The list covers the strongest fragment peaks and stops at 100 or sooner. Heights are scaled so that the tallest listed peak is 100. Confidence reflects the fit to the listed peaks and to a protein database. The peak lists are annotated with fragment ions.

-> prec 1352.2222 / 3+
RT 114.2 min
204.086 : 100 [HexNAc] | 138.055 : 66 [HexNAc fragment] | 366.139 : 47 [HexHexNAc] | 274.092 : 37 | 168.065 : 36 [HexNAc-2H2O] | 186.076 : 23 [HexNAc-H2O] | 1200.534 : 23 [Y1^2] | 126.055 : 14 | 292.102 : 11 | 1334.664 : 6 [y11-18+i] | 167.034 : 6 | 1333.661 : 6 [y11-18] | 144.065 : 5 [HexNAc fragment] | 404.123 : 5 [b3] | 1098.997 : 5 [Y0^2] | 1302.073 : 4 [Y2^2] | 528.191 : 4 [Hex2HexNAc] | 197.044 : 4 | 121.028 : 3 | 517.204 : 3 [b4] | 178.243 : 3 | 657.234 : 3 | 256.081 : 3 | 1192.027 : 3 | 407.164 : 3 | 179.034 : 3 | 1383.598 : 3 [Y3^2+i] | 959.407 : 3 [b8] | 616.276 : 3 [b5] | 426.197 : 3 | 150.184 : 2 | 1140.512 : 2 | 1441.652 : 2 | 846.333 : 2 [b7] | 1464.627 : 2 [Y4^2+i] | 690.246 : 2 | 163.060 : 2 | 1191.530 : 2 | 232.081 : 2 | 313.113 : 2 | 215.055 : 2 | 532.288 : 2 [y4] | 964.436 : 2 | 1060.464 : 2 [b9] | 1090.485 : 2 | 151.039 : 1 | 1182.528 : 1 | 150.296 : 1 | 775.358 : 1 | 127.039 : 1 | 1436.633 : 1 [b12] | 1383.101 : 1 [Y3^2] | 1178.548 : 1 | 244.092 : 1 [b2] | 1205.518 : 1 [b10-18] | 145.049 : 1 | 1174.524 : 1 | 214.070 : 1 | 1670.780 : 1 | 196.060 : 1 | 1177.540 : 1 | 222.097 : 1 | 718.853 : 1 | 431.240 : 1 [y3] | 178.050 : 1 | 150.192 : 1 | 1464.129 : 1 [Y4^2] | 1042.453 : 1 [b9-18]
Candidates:
* DQC(+57.02)IVDDITYNVNDTFHK, glycosylated (about 1858 Da of glycan, composition uncertain) (confidence 90%)

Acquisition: Sampled organism(s): Homo sapiens. The sample: material: intervertebral disc; extract: 4M guanidine hydrochloride extract, tryptic peptides; fraction: high pH reversed-phase fraction 2. Proteins were proteolysed with trypsin. Fragmentation was carried out by HCD, with Orbitrap Fusion Lumos as the instrument.